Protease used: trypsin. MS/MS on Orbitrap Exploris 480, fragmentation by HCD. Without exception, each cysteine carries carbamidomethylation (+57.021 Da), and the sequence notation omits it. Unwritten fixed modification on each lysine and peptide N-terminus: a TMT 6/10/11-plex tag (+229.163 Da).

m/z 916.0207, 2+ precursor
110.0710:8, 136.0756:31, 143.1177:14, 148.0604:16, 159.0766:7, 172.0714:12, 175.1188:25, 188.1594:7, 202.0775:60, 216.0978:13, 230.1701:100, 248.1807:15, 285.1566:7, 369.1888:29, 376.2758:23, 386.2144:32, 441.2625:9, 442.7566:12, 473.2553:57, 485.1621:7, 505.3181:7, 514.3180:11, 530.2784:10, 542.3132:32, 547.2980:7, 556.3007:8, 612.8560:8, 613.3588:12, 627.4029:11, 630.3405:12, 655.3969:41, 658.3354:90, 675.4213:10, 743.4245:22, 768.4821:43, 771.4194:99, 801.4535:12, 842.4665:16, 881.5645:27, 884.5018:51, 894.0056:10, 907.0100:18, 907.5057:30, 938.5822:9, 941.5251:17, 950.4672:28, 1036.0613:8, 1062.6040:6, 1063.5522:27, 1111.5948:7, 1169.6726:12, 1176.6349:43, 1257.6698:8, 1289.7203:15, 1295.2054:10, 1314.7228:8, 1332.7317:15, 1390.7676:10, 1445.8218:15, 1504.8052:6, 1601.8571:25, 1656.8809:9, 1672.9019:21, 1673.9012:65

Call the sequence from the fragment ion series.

The precursor, m/z 916.0207 with charge state 2+, has neutral mass 1830.027 Da.

y ladder (C-terminus first), start = water + proton (19.018):
y1 175.1188: +156.1010 = R
y3 386.2144: +211.0956 = a gap that could be N + P
y 950.4672: +564.2528 = an unread stretch
y 1063.5522: +113.0850 = L/I
y 1176.6349: +113.0827 = L/I
y 1289.7203: +113.0854 = L/I
y 1390.7676: +101.0473 = T
y 1504.8052: +114.0376 = N
Interval from the last y ion to the full peptide (MH+): 326.23 = P with the terminal +229.16

b ladder as read from the N-terminus, with a proton (1.007) as the base:
b2 441.2625: +440.2552 = a gap that could be N + P, after taking off the terminal +229.16
b3 542.3132: +101.0507 = T
b4 655.3969: +113.0837 = L/I
b5 768.4821: +113.0852 = L/I
b6 881.5645: +113.0824 = L/I
b7 938.5822: +57.0177 = G
b 1169.6726: +231.0904 = an unread stretch
b 1332.7317: +163.0591 = Y
b 1445.8218: +113.0901 = L/I
MH+ - H2O - last b ion: 367.20 = an unread stretch

The steps fix PNTLLLG[231.0904]YL[211.0956]R, where a mass stands for residues that they leave open. L = Leu or Ile.

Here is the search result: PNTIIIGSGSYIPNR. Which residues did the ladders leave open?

The gap of 231.0904 is SGS, calculated 231.086.
The gap of 211.0956 is PN, calculated 211.096.
Calculated mass 1830.020 Da; observed 1830.027 Da.

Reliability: almost certain
Annotated peaks:
m/z 175.1188: y1
m/z 386.2144: y3
m/z 950.4672: y9
m/z 1063.5522: y10
m/z 1176.6349: y11
m/z 1289.7203: y12
m/z 1390.7676: y13
m/z 1504.8052: y14
m/z 441.2625: b2
m/z 542.3132: b3
m/z 655.3969: b4
m/z 768.4821: b5
m/z 881.5645: b6
m/z 938.5822: b7
m/z 1169.6726: b10
m/z 1332.7317: b11
m/z 1445.8218: b12
m/z 369.1888: y3-NH3
m/z 1314.7228: b11-H2O
m/z 514.3180: a3
m/z 627.4029: a4
m/z 907.0100: precursor-H2O^2
m/z 907.5057: precursor-NH3^2
m/z 136.0756: immonium Y
m/z 230.1701: whole tag